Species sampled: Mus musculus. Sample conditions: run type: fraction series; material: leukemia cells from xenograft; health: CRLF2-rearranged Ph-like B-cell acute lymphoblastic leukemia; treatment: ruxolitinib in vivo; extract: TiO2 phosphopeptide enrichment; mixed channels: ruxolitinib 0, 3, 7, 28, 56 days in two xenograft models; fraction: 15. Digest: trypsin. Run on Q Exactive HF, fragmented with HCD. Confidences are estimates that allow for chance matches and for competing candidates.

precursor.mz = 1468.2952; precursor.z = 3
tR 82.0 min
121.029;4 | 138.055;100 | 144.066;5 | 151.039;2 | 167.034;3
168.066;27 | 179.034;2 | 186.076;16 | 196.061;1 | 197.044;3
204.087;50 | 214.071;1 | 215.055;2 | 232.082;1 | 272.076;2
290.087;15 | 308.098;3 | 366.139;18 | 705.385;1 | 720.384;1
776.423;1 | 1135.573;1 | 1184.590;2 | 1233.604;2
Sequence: unknown